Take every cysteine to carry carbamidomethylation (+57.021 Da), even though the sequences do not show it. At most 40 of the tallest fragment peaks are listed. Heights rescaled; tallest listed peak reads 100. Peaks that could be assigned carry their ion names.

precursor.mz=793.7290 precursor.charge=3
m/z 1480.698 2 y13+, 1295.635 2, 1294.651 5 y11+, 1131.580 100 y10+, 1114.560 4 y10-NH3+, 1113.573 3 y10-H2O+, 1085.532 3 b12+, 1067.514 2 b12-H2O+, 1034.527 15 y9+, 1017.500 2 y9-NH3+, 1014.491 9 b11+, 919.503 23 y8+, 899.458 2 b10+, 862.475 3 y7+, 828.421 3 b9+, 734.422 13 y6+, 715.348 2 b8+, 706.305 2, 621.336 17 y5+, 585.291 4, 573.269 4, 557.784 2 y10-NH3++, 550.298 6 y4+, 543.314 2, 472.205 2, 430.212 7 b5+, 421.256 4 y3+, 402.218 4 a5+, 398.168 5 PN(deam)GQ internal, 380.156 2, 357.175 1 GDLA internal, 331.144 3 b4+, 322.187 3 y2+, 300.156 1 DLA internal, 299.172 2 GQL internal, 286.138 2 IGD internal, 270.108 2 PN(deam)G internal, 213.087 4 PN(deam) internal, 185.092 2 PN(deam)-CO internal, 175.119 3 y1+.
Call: AAMGVIGDLADAYPN(deam)GQLAEVFR - confident
Formula: C105H163N27O34S | Calculated mass: 2378.1576 Da | Backbone bonds with an ion: 17 of 22 | Protein: Importin-95 (SMACR_05454, A0A8S8ZI08) | Organism: Sordaria macrospora | Order not shown by the fragments: A1-G4, I6-D8

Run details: The origin of the sample is Sordaria macrospora. The sample: strain: R19027 (wild type); genotype: wild type; genome: PRJNA391581; material: mycelium; time: 7 days; medium: BMM liquid medium; method: trypsin digestion, pH 8. Cleavage enzyme: trypsin.